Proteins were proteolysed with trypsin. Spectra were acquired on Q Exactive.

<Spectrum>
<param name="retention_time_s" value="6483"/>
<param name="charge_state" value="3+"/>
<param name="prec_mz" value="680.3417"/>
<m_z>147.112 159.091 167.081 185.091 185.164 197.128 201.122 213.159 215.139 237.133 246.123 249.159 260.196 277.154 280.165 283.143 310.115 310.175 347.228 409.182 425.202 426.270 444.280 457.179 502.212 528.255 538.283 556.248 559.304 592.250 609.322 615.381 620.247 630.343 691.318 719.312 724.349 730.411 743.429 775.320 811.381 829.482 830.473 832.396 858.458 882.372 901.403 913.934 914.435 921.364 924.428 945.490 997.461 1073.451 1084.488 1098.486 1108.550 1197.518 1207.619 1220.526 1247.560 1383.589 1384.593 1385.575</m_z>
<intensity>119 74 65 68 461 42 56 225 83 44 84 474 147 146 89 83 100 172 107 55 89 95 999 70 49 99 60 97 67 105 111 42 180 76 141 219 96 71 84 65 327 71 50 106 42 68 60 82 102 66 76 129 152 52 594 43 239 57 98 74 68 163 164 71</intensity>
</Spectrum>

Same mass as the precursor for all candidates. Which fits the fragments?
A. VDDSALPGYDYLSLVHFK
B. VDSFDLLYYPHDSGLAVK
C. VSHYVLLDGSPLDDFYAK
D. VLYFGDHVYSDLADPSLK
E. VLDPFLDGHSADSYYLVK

Answer: D
Number of matched b and y ions: 2 for A, 1 for B, 2 for C, 14 for D and 3 for E.

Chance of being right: 0.99
Fragment annotation: 147.112 = y1+, 185.164 = a2+, 213.159 = b2+, 260.196 = y2+, 310.115 = int GDH, 347.228 = y3+, 409.182 = int GDHV, 426.270 = y4-H2O+, 444.280 = y4+, 457.179 = int FGDH, 559.304 = y5+, 630.343 = y6+, 743.429 = y7+, 832.396 = b7+, 858.458 = y8+, 913.934 = y16++, 914.435 = y16++ isotope, 945.490 = y9+, 1108.550 = y10+, 1207.619 = y11+